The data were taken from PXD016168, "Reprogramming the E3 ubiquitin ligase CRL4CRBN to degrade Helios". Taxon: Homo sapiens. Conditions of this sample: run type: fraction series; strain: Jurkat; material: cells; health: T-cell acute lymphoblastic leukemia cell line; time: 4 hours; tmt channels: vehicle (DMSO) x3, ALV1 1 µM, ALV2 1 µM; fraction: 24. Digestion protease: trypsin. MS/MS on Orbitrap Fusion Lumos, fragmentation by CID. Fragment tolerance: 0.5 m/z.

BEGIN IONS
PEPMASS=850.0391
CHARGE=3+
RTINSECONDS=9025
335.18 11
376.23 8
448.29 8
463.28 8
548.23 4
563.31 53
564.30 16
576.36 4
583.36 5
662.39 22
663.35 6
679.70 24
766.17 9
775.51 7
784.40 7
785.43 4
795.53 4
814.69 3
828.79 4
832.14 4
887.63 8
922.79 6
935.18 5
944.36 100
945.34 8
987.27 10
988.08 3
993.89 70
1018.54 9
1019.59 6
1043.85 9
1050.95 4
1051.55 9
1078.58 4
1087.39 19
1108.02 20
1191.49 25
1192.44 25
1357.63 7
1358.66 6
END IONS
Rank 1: (+229.16)-DM(+15.99)YEC(+57.02)SC(+57.02)PELDQLVDIC(+57.02)R (very strong)
Formula: C101[13C]4H167N26[15N]O38S4
Theoretical neutral mass: 2547.0953 Da
Mass error: +0.1 ppm
Matched intensity: 72%
Bond coverage: 8 of 17
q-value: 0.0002
Protein's organism: Homo sapiens
Peak labels:
335.18 → y2+
448.29 → y3+
563.31 → y4+
564.30 → y4+ isotope
662.39 → y5+
663.35 → y5+ isotope
679.70 → y11++
766.17 → b10++
775.51 → y6+
784.40 → b4+
785.43 → b4+ isotope
887.63 → b12++
935.18 → b13-H2O++
944.36 → b5+ or b13++
993.89 → b14++
1018.54 → y8+
1019.59 → y8+ isotope
1050.95 → b15++
1191.49 → b7+
1357.63 → y11+
1358.66 → y11+ isotope